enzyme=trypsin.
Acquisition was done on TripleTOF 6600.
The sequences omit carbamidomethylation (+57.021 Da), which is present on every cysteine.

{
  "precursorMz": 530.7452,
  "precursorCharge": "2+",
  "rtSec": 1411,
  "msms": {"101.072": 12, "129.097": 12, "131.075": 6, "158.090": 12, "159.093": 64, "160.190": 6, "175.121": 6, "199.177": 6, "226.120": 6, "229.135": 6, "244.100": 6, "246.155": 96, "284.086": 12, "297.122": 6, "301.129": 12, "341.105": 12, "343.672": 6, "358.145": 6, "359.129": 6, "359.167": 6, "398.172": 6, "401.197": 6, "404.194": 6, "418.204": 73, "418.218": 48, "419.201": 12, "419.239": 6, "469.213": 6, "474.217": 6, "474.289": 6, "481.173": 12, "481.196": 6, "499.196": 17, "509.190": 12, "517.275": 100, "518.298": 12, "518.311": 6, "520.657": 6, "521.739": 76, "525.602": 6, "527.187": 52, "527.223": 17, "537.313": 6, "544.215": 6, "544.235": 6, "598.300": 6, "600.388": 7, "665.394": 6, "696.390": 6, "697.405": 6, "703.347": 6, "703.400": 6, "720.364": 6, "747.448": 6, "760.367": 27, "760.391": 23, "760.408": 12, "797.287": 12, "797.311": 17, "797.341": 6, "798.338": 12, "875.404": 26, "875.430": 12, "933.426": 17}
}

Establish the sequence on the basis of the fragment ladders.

The precursor sits at m/z 530.7452 with charge 2+, so the neutral mass is 1059.476 Da.

We read the y series from the C-terminus, starting from water plus a proton (19.018):
y1 175.121: +156.103 = R
y2 246.155: +71.034 = A
y4 418.204: +172.049 = maybe D + G; order not shown
y5 517.275: +99.071 = V
y6 703.347: +186.072 = W
y7 760.367: +57.020 = G
y8 875.404: +115.037 = D
Last y -> MH+ (whole peptide): 185.08 = maybe A + N, or G + Q; order not shown

b ions: N-terminus first, starting mass one proton (1.007):
b(n) 358.145: +357.138 = a stretch that the mass alone does not identify
b(n) 544.215: +186.070 = W

These singly charged ions give only part of the sequence: (185.08 Da)DGWV(172.049 Da)AR.

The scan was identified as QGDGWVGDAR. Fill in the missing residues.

- QG: calculated 185.080, observed 185.08
- GD: calculated 172.048, observed 172.049
The peptide's calculated mass is 1059.473 Da.

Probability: 99%
Ion assignments:
101.072  a1
158.090  a2
159.093  immonium W
175.121  y1
229.135  y2-NH3
246.155  y2
284.086  b3-NH3
341.105  b4-NH3
343.672  y6-NH3++
358.145  b4
359.129  internal-DGW
418.204  y4
419.201  y4 13C
517.275  y5
521.739  prec-H2O++
527.187  b5-NH3
544.215  b5
703.347  y6
760.367  y7
797.311  b8-H2O
875.404  y8